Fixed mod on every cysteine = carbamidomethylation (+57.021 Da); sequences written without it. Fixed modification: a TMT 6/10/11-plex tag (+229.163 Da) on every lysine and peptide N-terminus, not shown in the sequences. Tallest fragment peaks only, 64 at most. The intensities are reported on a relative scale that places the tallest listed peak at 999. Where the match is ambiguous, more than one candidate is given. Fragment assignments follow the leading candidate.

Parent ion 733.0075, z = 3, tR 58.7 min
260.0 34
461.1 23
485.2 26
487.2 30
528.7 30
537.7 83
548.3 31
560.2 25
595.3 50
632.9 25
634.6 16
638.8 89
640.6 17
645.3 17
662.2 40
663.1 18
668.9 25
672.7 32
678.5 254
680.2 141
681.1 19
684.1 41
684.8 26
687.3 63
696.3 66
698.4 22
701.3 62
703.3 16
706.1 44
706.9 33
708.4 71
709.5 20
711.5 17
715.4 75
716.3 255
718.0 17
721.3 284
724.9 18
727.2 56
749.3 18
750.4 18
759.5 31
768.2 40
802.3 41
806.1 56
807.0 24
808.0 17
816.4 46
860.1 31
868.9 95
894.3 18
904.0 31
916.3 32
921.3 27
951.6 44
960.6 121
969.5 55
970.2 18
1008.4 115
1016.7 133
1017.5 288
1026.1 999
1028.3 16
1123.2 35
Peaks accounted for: y2 (260.0), y4 (461.1), b3 (485.2), b9^2+ (537.7), y5 (548.3), b10^2+ (595.3), b11^2+ (638.8), y6 (662.2), y6 13C (663.1), b12^2+ (696.3), b5 (701.3), b13-H2O^2+ or b13-NH3^2+ (716.3), b6 (802.3), b16^2+ (868.9), y9 (921.3), b18-H2O^2+ (960.6), b18^2+ (969.5), y10 (1008.4), b19^2+ (1026.1)
Candidate peptides:
#1 ALASETNGTDSN(deam)GSNSSNIQ (strong)
Bonds covered: 12 of 19
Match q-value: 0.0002
From protein: Protein phosphatase 3 catalytic subunit alpha (Ppp3ca, P63328)
Location: 502-521
Residues whose order the peaks leave open: A1-A3, S4-E5, N7-T9, G13-S14, S17-N18

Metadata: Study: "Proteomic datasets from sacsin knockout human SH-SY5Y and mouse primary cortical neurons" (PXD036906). Species sampled: Mus musculus. Proteolytic enzyme: trypsin. Fragmentation was done with CID. Fragment tolerance: 0.5 m/z.